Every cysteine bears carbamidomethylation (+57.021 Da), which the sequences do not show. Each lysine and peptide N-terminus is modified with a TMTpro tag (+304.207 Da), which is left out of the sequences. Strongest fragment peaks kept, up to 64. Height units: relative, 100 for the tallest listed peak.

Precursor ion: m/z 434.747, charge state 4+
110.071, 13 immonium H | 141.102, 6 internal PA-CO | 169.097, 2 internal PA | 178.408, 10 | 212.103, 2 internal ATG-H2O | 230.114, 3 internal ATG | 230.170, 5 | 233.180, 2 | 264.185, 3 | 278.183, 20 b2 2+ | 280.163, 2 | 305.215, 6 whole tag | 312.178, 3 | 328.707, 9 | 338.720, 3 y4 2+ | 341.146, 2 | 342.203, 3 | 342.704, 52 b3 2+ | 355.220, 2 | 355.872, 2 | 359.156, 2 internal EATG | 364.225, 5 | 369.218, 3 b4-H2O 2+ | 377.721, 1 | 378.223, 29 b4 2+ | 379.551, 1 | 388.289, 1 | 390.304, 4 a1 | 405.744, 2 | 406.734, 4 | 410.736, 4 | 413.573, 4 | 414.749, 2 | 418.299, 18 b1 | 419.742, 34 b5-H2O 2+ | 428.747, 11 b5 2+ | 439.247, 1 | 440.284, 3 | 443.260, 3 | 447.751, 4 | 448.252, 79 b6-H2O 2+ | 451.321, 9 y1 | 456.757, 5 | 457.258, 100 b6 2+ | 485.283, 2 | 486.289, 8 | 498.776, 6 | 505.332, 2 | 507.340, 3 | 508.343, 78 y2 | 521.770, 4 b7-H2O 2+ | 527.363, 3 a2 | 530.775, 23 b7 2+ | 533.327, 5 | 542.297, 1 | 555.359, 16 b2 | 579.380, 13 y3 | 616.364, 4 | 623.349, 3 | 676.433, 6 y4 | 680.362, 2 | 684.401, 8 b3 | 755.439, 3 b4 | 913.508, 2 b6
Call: IHEATGM[Oxidation]PAGK - very high
Protein: Splicing factor 3A subunit 1 (SF3A1, Q15459)
Residues: 744-754
Species: Homo sapiens
Precursor neutral mass: 1734.959 Da
Residues the ladder does not order: none

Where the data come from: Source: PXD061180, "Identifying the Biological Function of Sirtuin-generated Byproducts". The sample derives from Homo sapiens. Experimental condition: strain: HCT116; material: cell lysate; extract: soluble fraction after 48-58 °C heat gradient; multiplexed treatments: water control, O-acetyl-ADP-ribose, ADP-ribose, nicotinamide, NAD, AMP (1 mM each). Cleaved with trypsin. The measurements used Orbitrap Fusion Lumos as the mass spectrometer and HCD for fragmentation.